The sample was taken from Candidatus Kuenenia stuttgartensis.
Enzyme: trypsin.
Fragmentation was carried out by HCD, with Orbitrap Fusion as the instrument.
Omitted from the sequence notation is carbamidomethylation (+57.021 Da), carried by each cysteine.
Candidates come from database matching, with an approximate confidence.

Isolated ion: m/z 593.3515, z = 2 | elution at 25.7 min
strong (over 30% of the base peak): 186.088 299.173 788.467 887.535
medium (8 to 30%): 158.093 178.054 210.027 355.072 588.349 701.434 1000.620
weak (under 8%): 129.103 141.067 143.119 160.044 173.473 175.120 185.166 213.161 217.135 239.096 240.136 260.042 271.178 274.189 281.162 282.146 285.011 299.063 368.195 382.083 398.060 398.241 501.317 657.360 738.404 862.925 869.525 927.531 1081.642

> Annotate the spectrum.
175.120 is y1; 274.189 is y2; 501.317 is y4; 588.349 is y5; 701.434 is y6; 788.467 is y7; 887.535 is y8; 1000.620 is y9; 186.088 is b2; 299.173 is b3; 398.241 is b4; 869.525 is y8-H2O; 281.162 is b3-H2O; 282.146 is b3-NH3; 158.093 is a2; 271.178 is a3; 185.166 is int. IV-CO; 213.161 is int. IV

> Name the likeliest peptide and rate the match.
NAIVSISNIVR
Reliability: 0.99
Lower-ranked matches: none

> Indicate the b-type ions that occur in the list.
b2, b3 and b4.

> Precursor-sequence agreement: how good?
Referenced to the computed m/z of 593.3511, the error is +0.6 ppm.